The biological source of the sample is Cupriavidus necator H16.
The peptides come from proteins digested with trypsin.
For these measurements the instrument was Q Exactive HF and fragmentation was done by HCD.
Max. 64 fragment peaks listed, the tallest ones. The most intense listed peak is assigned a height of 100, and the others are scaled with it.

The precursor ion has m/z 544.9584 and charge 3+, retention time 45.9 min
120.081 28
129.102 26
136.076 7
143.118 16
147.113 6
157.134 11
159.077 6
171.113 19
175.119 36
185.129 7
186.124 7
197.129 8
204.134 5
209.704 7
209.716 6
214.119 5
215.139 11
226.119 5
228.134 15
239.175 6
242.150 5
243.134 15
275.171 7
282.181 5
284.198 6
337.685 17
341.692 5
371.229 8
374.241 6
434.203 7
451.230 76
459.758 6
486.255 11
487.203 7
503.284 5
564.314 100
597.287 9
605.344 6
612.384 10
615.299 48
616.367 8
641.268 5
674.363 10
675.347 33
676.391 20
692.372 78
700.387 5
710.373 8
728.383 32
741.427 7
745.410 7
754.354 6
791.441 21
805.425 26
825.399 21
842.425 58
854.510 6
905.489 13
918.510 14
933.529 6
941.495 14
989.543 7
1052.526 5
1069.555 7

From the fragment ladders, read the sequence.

Converting the precursor at m/z 544.9584 (3+) to neutral mass gives 1631.853 Da.

The y ions, taken from the C-terminus, build up from water plus a proton (19.018):
y1 175.119: +156.101 = R
y3 451.230: +276.111 = a gap that fits E + F (order open)
y4 564.314: +113.084 = L/I
y5 692.372: +128.058 = Q
y6 791.441: +99.069 = V
y7 905.489: +114.048 = N
Intact peptide (MH+) less the final y ion: 727.37 = an unresolved gap

b series, reading in from the N-terminus, initial value a proton (1.007):
b? 371.229: +370.222 = an unresolved gap
b? 486.255: +115.026 = D
b? 615.299: +129.044 = E
b? 728.383: +113.084 = L/I
b? 842.425: +114.042 = N
b? 941.495: +99.070 = V
b? 1069.555: +128.060 = Q

Result: {370.222}DELNVQL{276.111}R, incomplete where a mass is shown. I and L are not distinguished.

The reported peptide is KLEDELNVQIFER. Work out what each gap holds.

Gap 370.222 -> KLE (370.222)
Gap 276.111 -> FE (276.111)
Total: 1631.852 Da calculated, 1631.853 Da from the precursor.

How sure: firm
Fragment assignments:
| m/z | ion |
|---|---|
| 175.119 | y1 |
| 451.230 | y3 |
| 226.119 | y3++ |
| 564.314 | y4 |
| 692.372 | y5 |
| 791.441 | y6 |
| 905.489 | y7 |
| 371.229 | b3 |
| 486.255 | b4 |
| 615.299 | b5 |
| 728.383 | b6 |
| 842.425 | b7 |
| 941.495 | b8 |
| 1069.555 | b9 |
| 434.203 | y3-NH3 |
| 674.363 | y5-H2O |
| 675.347 | y5-NH3 |
| 337.685 | y5-H2O++ |
| 597.287 | b5-H2O |
| 710.373 | b6-H2O |
| 825.399 | b7-NH3 |
| 1052.526 | b9-NH3 |
| 700.387 | a6 |
| 186.124 | internal-NV-CO |
| 214.119 | internal-NV |
| 215.139 | internal-LE-CO |
| 228.134 | internal-LN |
| 242.150 | internal-QI |
| 243.134 | internal-LE |
| 487.203 | internal-LEDE |
| 120.081 | imm F |